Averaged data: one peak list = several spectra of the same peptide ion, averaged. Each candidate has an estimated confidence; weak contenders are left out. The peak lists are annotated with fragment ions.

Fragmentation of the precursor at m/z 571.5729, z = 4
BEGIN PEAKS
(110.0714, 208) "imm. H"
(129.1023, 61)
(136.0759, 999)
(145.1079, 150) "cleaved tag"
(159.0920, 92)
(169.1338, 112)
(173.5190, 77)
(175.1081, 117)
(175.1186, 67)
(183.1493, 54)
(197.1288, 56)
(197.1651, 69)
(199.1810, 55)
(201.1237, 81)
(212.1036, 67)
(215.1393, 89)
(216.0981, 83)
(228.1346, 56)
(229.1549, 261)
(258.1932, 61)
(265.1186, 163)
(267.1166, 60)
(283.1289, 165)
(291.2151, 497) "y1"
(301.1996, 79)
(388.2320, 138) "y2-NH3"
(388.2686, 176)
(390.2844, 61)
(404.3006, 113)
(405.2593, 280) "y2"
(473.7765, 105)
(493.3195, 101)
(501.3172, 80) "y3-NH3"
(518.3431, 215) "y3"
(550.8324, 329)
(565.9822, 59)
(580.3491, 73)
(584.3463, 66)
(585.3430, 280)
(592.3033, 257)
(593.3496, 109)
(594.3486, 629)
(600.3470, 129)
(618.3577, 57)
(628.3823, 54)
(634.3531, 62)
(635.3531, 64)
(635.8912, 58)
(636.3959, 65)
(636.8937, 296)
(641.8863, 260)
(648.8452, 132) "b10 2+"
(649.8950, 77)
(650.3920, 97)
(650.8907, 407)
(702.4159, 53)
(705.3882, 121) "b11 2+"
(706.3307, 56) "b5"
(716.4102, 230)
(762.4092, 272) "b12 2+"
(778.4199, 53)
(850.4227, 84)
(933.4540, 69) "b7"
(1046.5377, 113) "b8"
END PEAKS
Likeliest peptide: [iTRAQ4plex]-ANFDNLNLHLLNIELNK[iTRAQ4plex], probability 0.99
Modified residues: an iTRAQ 4-plex tag on the N-terminus and an iTRAQ 4-plex tag on K17
Formula: C97[13C]6H167N27[15N]2O29
Intensity explained: 24%

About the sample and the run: Species of origin: Plasmodium falciparum. MS/MS fragmentation: HCD.